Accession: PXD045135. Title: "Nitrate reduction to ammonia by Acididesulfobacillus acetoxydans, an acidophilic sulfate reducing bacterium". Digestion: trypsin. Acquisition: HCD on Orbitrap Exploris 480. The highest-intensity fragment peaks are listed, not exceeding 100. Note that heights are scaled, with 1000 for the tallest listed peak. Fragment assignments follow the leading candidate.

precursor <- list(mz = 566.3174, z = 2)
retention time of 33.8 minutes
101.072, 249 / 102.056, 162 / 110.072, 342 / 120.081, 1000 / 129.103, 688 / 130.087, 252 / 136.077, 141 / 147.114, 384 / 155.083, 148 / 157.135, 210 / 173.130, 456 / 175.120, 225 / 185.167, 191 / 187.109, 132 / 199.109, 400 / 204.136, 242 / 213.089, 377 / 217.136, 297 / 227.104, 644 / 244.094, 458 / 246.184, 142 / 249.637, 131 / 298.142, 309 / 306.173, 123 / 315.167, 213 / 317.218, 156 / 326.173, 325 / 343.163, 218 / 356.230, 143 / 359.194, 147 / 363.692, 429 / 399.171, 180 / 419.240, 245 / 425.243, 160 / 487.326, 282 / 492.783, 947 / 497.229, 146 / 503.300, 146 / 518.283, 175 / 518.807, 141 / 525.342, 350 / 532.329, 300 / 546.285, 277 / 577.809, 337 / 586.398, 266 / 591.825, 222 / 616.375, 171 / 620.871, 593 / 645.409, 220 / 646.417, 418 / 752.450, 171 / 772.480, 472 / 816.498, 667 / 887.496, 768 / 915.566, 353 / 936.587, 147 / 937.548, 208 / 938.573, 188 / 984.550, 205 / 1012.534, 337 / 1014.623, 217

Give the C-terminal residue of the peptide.
Lysine (K)

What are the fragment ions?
{"120.081": "immonium F", "492.783": "y8++", "887.496": "y7", "129.103": "y1-H2O", "772.480": "y6", "147.114": "y1", "217.136": "a2", "487.326": "y4", "586.398": "y5", "130.087": "y1-NH3", "101.072": "immonium Q", "984.550": "y8", "399.171": "PDW internal", "356.230": "y3-H2O", "246.184": "y2"}

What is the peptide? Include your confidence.
FPDWVIQVK [0.99]
Looks chimeric with: AGDVIPEVVTVLAEKR (3+), giving y1 175.120, b3 244.094, b4 343.163, y4 503.300, y7 816.498, y8 915.566